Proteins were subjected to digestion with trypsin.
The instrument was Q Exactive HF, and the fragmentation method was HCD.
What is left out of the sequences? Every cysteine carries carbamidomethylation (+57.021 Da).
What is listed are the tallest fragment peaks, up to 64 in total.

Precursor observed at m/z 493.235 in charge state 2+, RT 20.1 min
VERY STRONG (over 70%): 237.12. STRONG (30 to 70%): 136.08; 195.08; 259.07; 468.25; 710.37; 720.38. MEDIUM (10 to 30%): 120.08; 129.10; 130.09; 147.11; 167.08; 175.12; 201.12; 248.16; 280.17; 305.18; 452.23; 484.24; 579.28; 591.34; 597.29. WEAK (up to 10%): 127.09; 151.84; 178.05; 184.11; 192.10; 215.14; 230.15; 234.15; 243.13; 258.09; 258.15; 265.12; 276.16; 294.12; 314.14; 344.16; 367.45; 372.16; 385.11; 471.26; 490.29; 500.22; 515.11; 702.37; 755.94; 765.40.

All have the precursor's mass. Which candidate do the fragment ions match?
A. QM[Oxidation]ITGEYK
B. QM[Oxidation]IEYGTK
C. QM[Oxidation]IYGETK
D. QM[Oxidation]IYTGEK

B, i.e. QM[Oxidation]IEYGTK. Tally of matched b and y ions: 3 for A, 6 for B, 4 for C and 4 for D.

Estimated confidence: very high
Annotated peaks: y1-H2O (129.10) | y1-NH3 (130.09) | Imm-Y (136.08) | y1 (147.11) | internal IE-CO (215.14) | y2-H2O (230.15) | internal IE (243.13) | y2 (248.16) | b2-H2O (258.09) | b2-NH3 (259.07) | y3 (305.18) | b3-NH3 (372.16) | y4 (468.25) | b4-H2O (500.22) | y5-H2O (579.28) | y5 (597.29) | y6 (710.37)